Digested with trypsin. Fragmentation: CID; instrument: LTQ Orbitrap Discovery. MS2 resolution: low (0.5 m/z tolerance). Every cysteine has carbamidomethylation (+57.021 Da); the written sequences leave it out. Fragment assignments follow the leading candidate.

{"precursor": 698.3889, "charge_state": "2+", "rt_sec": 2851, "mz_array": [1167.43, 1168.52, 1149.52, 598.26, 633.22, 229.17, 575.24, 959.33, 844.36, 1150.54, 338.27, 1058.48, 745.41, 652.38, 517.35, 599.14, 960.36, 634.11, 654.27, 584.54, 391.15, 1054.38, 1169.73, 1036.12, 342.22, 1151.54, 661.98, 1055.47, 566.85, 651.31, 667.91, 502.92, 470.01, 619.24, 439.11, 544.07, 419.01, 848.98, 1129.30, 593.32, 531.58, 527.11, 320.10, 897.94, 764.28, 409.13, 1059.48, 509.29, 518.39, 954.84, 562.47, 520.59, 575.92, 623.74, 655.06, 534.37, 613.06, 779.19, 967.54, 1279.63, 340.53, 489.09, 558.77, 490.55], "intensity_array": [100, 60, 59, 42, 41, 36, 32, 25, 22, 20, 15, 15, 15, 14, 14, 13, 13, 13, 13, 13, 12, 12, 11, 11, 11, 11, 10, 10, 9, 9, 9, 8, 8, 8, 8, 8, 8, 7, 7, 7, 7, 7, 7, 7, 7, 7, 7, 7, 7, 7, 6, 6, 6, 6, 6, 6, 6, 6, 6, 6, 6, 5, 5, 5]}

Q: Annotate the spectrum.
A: 229.17 -> y2, 342.22 -> y3, 470.01 -> y4, 745.41 -> y6, 844.36 -> y7, 959.33 -> y8, 1058.48 -> y9, 598.26 -> y10 2+, 651.31 -> b6, 779.19 -> b7, 1054.38 -> b9, 1167.43 -> b10, 320.10 -> b3-H2O, 419.01 -> b4-H2O, 1149.52 -> b10-H2O, 409.13 -> a4, 633.22 -> b6-H2O or b11 2+, 960.36 -> y8 isotope, 1055.47 -> b9 isotope, 1059.48 -> y9 isotope, 1168.52 -> b10 isotope

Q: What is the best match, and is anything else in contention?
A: EAHVDVKFQLPI, probability 0.99

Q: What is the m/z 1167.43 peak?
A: m/z 1167.43 corresponds to b10, i.e. the first 10 residues (EAHVDVKFQL), charge 1+.

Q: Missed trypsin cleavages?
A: Cleavage did not occur after K7; the total is 1.